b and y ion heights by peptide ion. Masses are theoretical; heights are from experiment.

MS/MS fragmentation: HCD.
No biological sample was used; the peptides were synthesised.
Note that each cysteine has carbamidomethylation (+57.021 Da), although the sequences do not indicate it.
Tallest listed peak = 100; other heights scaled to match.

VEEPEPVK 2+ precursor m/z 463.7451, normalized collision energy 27
147.113	9	y1
229.118	100	b2
246.181	2	y2
285.168	9	y5++
343.234	48	y3
358.161	13	b3
414.211	1	y7++
472.277	5	y4
569.329	98	y5
584.256	2	b5
698.372	88	y6
780.377	1	b7
827.415	67	y7

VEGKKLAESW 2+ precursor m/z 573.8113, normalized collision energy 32
205.097	80	y1
229.118	58	b2
286.140	6	b3
292.129	100	y2
414.235	6	b4
421.172	4	y3
428.250	4	b8++
431.245	2	y7++
459.756	48	y8++
471.766	17	b9++
492.209	2	y4
524.277	46	y9++
542.330	10	b5
605.293	4	y5
655.414	18	b6
726.451	19	b7
733.388	25	y6
855.493	43	b8
861.483	8	y7
918.504	95	y8
942.525	33	b9
1047.547	23	y9

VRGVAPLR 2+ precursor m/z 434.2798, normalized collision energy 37
175.119	100	y1
228.650	1	y4++
242.156	3	b5++
256.177	12	b2
288.203	3	y2
290.682	14	b6++
313.198	3	b3
347.224	1	b7++
384.746	11	y7++
385.256	18	y3
412.267	8	b4
456.293	25	y4
483.304	94	b5
555.361	9	y5
580.357	5	b6
612.383	88	y6
693.441	16	b7

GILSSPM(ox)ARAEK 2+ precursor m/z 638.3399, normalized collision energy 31
147.113	20	y1
171.113	44	b2
284.197	35	b3
371.229	12	b4
409.713	33	y7++
453.229	23	y8++
496.745	30	y9++
553.287	61	y10++
574.331	3	y5
818.419	98	y7
905.451	49	y8
929.487	19	b9
992.483	100	y9
1105.567	25	y10
1129.567	6	b11

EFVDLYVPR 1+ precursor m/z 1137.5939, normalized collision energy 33
175.119	5	y1
272.172	27	y2
277.118	7	b2
371.240	6	y3
376.187	3	b3
491.214	14	b4
534.303	6	y4
604.298	16	b5
647.388	100	y5
762.414	3	y6
767.361	13	b6
861.483	1	y7
866.429	3	b7
1008.551	9	y8

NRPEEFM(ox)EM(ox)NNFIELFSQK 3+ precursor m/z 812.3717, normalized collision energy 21
147.113	22	y1
271.151	33	b2
275.171	12	y2
362.203	79	y3
460.700	11	b7++
497.247	8	b4
509.272	56	y4
525.221	23	b8++
598.739	26	b9++
620.322	8	y10++
622.356	35	y5
626.289	19	b5
655.761	27	b10++
693.840	12	y11++
712.782	62	b11++
751.398	97	y6
758.361	14	y12++
773.358	25	b6
786.316	100	b12++
842.858	35	b13++
864.483	71	y7
905.413	10	y14++
907.380	28	b14++
920.393	21	b7
963.922	29	b15++
1011.551	45	y8
1037.456	17	b16++
1049.436	8	b8
1082.982	17	y17++
1125.594	25	y9
1196.471	8	b9
1239.637	16	y10

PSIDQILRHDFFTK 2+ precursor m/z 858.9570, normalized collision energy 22
248.160	21	y2
395.229	31	y3
413.203	23	b4
542.297	100	y4
588.312	9	b10++
652.859	46	y10++
657.324	15	y5
661.846	13	b11++
710.373	8	y11++
735.380	71	b12++
766.915	10	y12++
767.430	13	b7
785.904	92	b13++
794.383	23	y6
923.531	20	b8
950.484	11	y7
1063.568	8	y8
1175.617	68	b10
1304.711	13	y10
1322.685	14	b11
1469.754	13	b12

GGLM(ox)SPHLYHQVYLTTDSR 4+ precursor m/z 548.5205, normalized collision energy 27
115.050	13	b2
175.119	4	y1
228.134	14	b3
239.616	7	y4++
262.151	72	y2
290.140	9	y5++
346.682	2	y6++
348.660	4	b7++
375.170	8	b4
377.178	24	y3
413.198	28	b11+++
428.214	3	y7++
446.220	23	b12+++
462.202	1	b5
478.226	55	y4
500.575	18	b13+++
538.270	2	b14+++
541.777	5	y9++
544.943	7	y13+++
555.263	32	b10++
559.254	1	b6
571.952	8	b15+++
577.293	9	y14+++
579.273	100	y5
606.304	16	y15+++
610.307	4	y10++
619.293	34	b11++
643.977	4	b17+++
655.316	83	y16+++
668.827	53	b12++
692.357	51	y6
693.011	45	y17+++
696.313	2	b7
712.018	7	y18+++
748.381	7	y12++
750.359	46	b13++
806.901	18	b14++
809.397	1	b8
816.910	3	y13++
855.421	63	y7
857.424	9	b15++
865.436	8	y14++
908.952	9	y15++
954.489	10	y8
972.461	3	b9
1109.520	1	b10

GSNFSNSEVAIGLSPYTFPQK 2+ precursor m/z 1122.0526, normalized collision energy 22
147.113	2	y1
259.104	2	b3
372.224	42	y3
406.172	3	b4
493.204	2	b5
519.293	12	y4
607.247	3	b6
620.340	6	y5
694.279	3	b7
783.404	1	y6
823.322	5	b8
880.456	33	y7
922.390	14	b9
967.488	42	y8
993.004	2	y18++
993.427	15	b10
1080.572	11	y9
1106.511	35	b11
1137.594	100	y10
1163.533	7	b12
1250.678	28	y11
1276.617	14	b13
1321.715	41	y12
1363.649	10	b14
1420.783	16	y13
1549.826	5	y14
1623.765	1	b16
1636.858	6	y15
1724.813	3	b17
1750.901	3	y16
1837.933	3	y17
1871.881	6	b18

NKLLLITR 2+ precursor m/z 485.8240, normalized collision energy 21
175.119	3	y1
243.145	43	b2
276.167	6	y2
356.229	36	b3
389.251	12	y3
428.803	16	y7++
469.313	19	b4
502.335	33	y4
582.397	6	b5
615.419	73	y5
695.481	3	b6
728.503	100	y6
796.529	1	b7

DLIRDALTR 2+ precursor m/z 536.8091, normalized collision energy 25
175.119	13	y1
229.118	6	b2
422.754	3	y7++
460.288	27	y4
479.296	100	y8++
498.303	6	b4
575.315	7	y5
613.330	25	b5
797.452	10	b7
898.499	14	b8

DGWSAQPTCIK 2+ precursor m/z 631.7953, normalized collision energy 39
147.113	14	y1
173.056	9	b2
260.197	9	y2
309.668	1	y5++
359.135	64	b3
420.228	37	y3
446.167	6	b4
517.204	3	b5
521.275	19	y4
618.328	100	y5
645.263	3	b6
746.387	3	y6
817.424	10	y7
843.363	1	b8
904.456	22	y8

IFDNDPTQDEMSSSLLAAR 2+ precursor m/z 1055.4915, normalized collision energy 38
175.119	44	y1
246.156	23	y2
261.160	32	b2
317.193	38	y3
430.277	36	y4
543.361	7	y5
605.257	11	b5
630.393	13	y6
717.425	32	y7
804.457	68	y8
935.498	64	y9
1064.541	91	y10
1179.567	79	y11
1307.626	33	y12
1408.674	26	y13
1505.726	100	y14